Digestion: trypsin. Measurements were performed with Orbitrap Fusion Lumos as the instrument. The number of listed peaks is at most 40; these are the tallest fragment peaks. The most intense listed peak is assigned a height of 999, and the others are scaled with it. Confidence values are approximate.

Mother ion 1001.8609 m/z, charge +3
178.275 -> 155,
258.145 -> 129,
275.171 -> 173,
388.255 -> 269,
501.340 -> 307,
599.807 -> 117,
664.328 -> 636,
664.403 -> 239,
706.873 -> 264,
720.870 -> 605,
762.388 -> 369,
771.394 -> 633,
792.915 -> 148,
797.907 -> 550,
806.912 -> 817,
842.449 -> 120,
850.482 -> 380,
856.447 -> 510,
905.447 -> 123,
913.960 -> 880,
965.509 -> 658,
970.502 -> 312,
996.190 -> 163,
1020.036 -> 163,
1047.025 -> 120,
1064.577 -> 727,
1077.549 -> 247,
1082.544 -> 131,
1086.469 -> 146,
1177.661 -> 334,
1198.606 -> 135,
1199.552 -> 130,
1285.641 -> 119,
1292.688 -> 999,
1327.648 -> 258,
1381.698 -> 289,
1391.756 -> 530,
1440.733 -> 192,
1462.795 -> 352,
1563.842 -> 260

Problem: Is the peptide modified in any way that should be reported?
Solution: Modifications to report: none.

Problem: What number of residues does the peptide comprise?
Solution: 26 residues long.

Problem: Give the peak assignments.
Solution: y2 at 275.171 | y3 at 388.255 | y4 at 501.340 | y5 at 664.403 | y6 at 850.482 | y7 at 965.509 | y8 at 1064.577 | y9 at 1177.661 | y10 at 1292.688 | y11 at 1391.756 | y12 at 1462.795 | y13 at 1563.842 | y24(2+) at 1381.698 | b11 at 1198.606 | b11(2+) at 599.807 | b12 at 1327.648 | b12(2+) at 664.328 | b13 at 1440.733 | b13(2+) at 720.870 | b14(2+) at 771.394 | b15(2+) at 806.912 | b16(2+) at 856.447 | b17(2+) at 913.960 | b18(2+) at 970.502 | b19(2+) at 1020.036 | b20(2+) at 1077.549 | y2-NH3 at 258.145 | b14-H2O(2+) at 762.388 | b15-H2O(2+) at 797.907 | b17-NH3(2+) at 905.447 | precursor-NH3(3+) at 996.190

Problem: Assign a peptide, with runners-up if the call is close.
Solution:
1) KIAEVDREGAEELTAVDIVDWYLLQK | 0.99

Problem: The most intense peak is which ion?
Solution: The peak at m/z 1292.688 is the ion y10, which here means the last 10 residues (DIVDWYLLQK), charge 1+.

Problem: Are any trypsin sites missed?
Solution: 2, namely after K1 and R7.

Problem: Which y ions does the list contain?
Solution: y2, y3, y4, y5, y6, y7, y8, y9, y10, y11, y12, y13 and y24.